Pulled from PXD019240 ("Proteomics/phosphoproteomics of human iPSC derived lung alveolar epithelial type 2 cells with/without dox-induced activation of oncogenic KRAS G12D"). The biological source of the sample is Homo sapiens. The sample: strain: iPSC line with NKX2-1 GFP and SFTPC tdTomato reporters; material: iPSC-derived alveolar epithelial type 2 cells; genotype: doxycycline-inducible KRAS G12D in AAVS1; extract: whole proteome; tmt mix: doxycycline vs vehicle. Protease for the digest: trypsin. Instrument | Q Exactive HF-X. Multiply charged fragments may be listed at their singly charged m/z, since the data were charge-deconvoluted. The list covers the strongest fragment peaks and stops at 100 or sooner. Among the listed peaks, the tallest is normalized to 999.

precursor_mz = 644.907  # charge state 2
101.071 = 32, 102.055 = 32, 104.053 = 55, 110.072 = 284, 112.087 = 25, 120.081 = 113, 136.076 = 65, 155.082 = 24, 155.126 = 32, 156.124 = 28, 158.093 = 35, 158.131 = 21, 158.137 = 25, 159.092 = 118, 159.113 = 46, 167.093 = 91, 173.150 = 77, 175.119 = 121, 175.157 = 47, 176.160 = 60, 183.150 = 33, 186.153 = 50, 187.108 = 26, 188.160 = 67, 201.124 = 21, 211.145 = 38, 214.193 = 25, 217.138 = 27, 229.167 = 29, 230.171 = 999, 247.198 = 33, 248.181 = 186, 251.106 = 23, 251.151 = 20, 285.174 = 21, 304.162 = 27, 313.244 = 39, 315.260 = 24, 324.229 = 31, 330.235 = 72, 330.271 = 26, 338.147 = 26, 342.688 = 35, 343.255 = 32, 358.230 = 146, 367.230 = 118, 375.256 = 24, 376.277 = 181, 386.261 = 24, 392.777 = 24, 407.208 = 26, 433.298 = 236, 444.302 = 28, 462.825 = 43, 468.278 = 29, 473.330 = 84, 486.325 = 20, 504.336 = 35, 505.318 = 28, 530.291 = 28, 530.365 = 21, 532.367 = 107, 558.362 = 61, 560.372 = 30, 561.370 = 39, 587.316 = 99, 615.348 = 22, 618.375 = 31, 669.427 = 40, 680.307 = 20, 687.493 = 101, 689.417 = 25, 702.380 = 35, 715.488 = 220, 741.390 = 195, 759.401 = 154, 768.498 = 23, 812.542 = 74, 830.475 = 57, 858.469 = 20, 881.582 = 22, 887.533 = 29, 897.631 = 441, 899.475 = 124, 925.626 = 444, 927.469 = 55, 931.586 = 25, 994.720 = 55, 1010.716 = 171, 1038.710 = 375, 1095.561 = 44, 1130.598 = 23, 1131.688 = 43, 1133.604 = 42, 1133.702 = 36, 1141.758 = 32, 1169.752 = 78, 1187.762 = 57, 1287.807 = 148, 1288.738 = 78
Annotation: 251.106 -> y2 +MT; 931.586 -> y6; 358.230 -> b1 +[TMT6plex]-Q; 715.488 -> b2 +K[TMT6plex]; 812.542 -> b3 +P; 925.626 -> b4 +I; 1038.710 -> b5 +L; 1169.752 -> b6 +M; 102.055 -> y1-H2O; 330.235 -> a1; 687.493 -> a2; 897.631 -> a4; 1010.716 -> a5; 1141.758 -> a6; 324.229 -> int. PIL; 101.071 -> immonium Q; 104.053 -> immonium M; 230.171 -> intact tag
Possible identities:
#1 [TMT6plex]-QK[TMT6plex]PILMT (90%)
Mods: a TMT 6/10/11-plex tag on the N-terminus and a TMT 6/10/11-plex tag on K2 | Calculated monoisotopic mass: 1287.7990 Da | Bond coverage: 6 of 6 | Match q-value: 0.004 | Protein: Uncharacterized protein KIAA0930 (KIAA0930, Q6ICG6) | Position in protein: 398-404 | Species: Homo sapiens | Observed mass: 1287.799 Da | Order not shown by the fragments: none